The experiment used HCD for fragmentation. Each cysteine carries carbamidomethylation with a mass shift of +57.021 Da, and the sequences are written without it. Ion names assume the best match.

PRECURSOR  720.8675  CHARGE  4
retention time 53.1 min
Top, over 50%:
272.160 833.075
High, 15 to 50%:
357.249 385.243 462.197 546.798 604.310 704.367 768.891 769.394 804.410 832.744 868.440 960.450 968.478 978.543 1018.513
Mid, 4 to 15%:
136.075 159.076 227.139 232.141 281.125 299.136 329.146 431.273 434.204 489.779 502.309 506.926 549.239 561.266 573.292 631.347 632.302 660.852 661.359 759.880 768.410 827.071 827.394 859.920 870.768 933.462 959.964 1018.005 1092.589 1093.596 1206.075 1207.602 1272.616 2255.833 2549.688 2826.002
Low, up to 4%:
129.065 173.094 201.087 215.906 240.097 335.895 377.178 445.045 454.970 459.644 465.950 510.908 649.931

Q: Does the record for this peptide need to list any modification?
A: Negative.

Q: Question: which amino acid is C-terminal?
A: It is glycine (G).

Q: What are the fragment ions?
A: 136.075 imm Y, 159.076 b2, 173.094 internal AE-28, 201.087 internal AE, 232.141 y2, 272.160 b3, 281.125 internal PSN-18, 299.136 internal PSN, 329.146 internal AEQ, 357.249 a4, 385.243 b4, 431.273 y4, 462.197 internal PSNY, 489.779 y9^2, 502.309 y5, 546.798 y10^2, 561.266 internal PSNYV, 604.310 y11^2, 631.347 y6, 632.302 internal PSNYVA, 660.852 y12^2, 661.359 y12^2 iso1, 704.367 y13^2, 759.880 y14-18^2, 768.410 y7, 768.891 y14^2, 769.394 y14^2 iso1, 804.410 y15^2, 832.744 y23^3, 833.075 y23^3 iso1, 859.920 y16-17^2, 868.440 y16^2, 959.964 y18-17^2, 968.478 y18^2, 978.543 y9, 1018.005 y19^2, 1092.589 y10, 1093.596 y10 iso1, 1207.602 y11

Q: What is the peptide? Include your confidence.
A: TGLIPSNYVAEQAESIDNPLHEAAKRG (confidence 99%)